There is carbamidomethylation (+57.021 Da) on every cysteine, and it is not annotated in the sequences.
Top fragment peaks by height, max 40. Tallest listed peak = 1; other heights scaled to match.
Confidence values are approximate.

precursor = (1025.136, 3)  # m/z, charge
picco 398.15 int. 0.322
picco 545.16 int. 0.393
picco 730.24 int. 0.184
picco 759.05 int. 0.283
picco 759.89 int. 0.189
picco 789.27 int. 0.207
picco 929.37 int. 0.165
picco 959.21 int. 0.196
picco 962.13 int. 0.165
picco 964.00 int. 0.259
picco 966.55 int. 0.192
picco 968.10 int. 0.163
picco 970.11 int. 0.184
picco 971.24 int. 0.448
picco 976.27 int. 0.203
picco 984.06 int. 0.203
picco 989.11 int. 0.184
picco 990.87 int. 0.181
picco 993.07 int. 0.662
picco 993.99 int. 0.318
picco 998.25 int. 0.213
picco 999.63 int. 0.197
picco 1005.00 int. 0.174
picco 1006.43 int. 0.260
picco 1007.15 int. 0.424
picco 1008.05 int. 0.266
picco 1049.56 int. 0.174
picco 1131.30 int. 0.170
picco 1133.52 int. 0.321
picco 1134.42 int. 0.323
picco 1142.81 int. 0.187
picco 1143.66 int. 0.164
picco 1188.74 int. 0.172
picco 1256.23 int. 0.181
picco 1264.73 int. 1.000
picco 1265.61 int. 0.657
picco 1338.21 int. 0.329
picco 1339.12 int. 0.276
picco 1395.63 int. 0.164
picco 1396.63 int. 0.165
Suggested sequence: FYQFLNYLDGGSFGTGPIDEFVDAMNR (0.60)
Precursor neutral mass: 3072.386 Da
Fragment assignments: 976.27 -> b7; 984.06 -> y19-H2O²⁺; 993.07 -> y19²⁺; 1049.56 -> y20²⁺; 1131.30 -> y21²⁺

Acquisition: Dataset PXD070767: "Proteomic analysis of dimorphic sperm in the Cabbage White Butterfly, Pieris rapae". The sample derives from Pieris rapae rapae. Sample details: health: wild-caught adult male. The peptides result from digestion with trypsin. Fragmentation: CID; instrument: Orbitrap Fusion Lumos. Fragment tolerance: 0.5 m/z.